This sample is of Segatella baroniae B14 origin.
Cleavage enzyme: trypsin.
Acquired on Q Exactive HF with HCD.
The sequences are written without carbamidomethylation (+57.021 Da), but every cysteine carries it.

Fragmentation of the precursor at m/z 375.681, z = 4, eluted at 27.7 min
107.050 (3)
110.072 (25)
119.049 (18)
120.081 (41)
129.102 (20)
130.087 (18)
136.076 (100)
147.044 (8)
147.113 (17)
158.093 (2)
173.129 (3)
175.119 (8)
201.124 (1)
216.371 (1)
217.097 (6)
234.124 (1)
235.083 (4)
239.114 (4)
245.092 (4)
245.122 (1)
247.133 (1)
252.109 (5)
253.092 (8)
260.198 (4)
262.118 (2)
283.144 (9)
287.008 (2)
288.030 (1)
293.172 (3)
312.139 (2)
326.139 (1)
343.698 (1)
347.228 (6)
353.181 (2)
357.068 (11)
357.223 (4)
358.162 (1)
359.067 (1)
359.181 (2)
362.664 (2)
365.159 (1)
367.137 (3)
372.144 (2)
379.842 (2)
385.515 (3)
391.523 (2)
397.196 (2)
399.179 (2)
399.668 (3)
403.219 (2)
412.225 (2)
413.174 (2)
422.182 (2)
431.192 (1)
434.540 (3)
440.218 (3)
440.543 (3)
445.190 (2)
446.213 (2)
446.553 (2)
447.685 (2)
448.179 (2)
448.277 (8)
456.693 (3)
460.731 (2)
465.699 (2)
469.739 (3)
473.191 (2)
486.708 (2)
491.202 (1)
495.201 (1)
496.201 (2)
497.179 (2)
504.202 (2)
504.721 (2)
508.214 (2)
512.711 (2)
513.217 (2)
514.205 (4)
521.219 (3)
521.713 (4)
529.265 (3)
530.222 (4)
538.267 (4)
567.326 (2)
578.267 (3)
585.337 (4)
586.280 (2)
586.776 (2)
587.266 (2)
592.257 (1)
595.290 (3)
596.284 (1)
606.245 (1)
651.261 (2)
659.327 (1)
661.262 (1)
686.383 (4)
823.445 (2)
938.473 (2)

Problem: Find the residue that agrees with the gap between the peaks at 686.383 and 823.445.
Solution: Gap: 137.062 | Match: histidine (H) | Residue mass: 137.059

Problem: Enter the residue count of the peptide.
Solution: The peptide is 12 residues long.

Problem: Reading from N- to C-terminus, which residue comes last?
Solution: K = lysine.

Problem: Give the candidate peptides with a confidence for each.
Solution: YFNHDHTHTSLK
Assignment confidence: 0.99
Other contenders: none

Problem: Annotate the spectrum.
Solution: y1 at 147.113; y2 at 260.198; y3 at 347.228; y4 at 448.277; y5 at 585.337; y5(2+) at 293.172; y6 at 686.383; y6(2+) at 343.698; y7 at 823.445; y7(2+) at 412.225; y8 at 938.473; y8(2+) at 469.739; y9(2+) at 538.267; y9(3+) at 359.181; y10(2+) at 595.290; y10(3+) at 397.196; y1-H2O at 129.102; y1-NH3 at 130.087; y5-H2O at 567.326; y7-H2O(2+) at 403.219; y8-H2O(2+) at 460.731; y9-H2O(2+) at 529.265; y10-H2O(2+) at 586.280; y10-NH3(2+) at 586.776; a2 at 283.144; int. SL-CO at 173.129; int. SL at 201.124; int. FN-CO at 234.124; int. HT at 239.114; int. NH at 252.109; int. HD at 253.092; int. FN at 262.118; int. NHD at 367.137; int. FNH at 399.179; int. HDHT at 491.202; int. FNHD at 514.205; immonium H at 110.072; immonium F at 120.081; immonium Y at 136.076

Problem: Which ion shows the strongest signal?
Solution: m/z 136.076 corresponds to immonium Y, i.e. the immonium ion of tyrosine.

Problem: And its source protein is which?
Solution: Lipolytic enzyme, G-D-S-L family (PBR_1745, D8DYC4), residues 499 to 510.